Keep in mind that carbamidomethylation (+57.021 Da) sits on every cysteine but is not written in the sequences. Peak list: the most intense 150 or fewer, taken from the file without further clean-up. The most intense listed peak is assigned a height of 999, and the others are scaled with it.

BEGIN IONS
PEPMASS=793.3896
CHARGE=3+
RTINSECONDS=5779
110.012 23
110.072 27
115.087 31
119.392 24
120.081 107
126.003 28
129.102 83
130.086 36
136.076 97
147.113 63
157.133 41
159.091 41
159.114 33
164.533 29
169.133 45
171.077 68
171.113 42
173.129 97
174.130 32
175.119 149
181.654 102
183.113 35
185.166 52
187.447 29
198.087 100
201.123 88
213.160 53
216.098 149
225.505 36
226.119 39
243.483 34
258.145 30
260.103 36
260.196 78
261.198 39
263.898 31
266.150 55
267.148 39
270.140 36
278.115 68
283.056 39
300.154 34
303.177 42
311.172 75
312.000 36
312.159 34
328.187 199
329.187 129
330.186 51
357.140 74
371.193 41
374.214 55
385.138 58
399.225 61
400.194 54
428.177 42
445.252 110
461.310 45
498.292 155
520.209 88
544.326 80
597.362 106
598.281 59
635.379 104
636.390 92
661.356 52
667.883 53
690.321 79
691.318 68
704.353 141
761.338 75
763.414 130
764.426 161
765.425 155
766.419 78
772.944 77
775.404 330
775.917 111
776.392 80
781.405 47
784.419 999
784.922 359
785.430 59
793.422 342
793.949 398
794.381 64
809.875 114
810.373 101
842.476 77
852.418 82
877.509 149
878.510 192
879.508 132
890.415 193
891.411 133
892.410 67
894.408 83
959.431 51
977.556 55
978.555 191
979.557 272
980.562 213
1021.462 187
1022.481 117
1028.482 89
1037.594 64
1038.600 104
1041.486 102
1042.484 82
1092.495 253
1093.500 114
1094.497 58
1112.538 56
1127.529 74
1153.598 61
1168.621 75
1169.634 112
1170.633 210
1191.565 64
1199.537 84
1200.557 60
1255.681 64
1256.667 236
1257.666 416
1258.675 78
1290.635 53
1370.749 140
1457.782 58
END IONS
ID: VDIVAVYPGSDAVAMDACVAAGAR - high, 98%
Modified residues: only the fixed ones | Elemental formula: C101H164N28O34S2 | Calculated mass: 2377.1406 Da | Error: +2.7 ppm | Explained intensity: 19% | Bond coverage: 15 of 23 | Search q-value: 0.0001 | Protein: L-asparaginase (ansA, P9WPX5) | Taxon: Mycobacterium tuberculosis | Measured neutral mass: 2377.147 Da | Order not fixed by the main ion series: V1-I3, V4-A5, G9-A12, D16-A17, G22-A23
Ion assignments:
136.076	imm. Y
175.119	y1
303.177	y3
328.187	b3
374.214	y4
445.252	y5
498.292	b5
544.326	y6
597.362	b6
704.353	y7
761.338	y16++
809.875	y17++
810.373	y17++ iso1
890.415	y9
891.411	y9 iso1
892.410	y9 iso2
1021.462	y10
1092.495	y11
1093.500	y11 iso1
1094.497	y11 iso2
1191.565	y12

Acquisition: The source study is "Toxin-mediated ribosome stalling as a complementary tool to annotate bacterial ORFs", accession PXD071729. Sample species: Mycobacterium tuberculosis H37Rv. Proteins were proteolysed with trypsin. Source instrument: Orbitrap Eclipse.